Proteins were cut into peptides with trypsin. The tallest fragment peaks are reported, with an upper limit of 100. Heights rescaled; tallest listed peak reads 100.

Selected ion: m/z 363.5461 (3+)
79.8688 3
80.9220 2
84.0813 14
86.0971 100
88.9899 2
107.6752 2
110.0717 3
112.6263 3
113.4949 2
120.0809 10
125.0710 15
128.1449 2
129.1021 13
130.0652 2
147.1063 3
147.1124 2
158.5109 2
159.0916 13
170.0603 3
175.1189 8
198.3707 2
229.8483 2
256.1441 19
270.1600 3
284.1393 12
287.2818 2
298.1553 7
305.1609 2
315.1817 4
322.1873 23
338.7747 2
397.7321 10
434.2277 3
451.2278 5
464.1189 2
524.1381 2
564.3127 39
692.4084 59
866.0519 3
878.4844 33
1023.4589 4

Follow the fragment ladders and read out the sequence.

The precursor sits at m/z 363.5461 with charge 3+, so the neutral mass is 1087.616 Da.

Take water plus a proton (19.018) as the start and read the y series from the C-terminus:
y1 175.1189: +156.1011 = R
y2 322.1873: +147.0684 = F
y3 451.2278: +129.0405 = E
y4 564.3127: +113.0849 = L/I
y5 692.4084: +128.0957 = K
y6 878.4844: +186.0760 = W
Remainder from the last y ion to MH+: 210.14 = perhaps L/I + P (order unknown)

That gives [gap 210.14]WKLEFR; these steps do not settle the rest. Mass does not tell L from I, so L stands for either.

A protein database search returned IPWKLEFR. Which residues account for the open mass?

IP accounts for the 210.14 gap (calc. 210.137).
Total: 1087.618 Da calculated, 1087.616 Da from the precursor.

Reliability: 0.99
Identified fragments:
ion	m/z
Imm-L/I	86.10
y5	692.41
y4	564.31
y6	878.48
y2	322.19
internal PW-CO	256.14
Imm-K-NH3	84.08
Imm-W	159.09
internal PW	284.14
Imm-F	120.08
y1	175.12
y3	451.23
internal WK	315.18
y2-NH3	305.16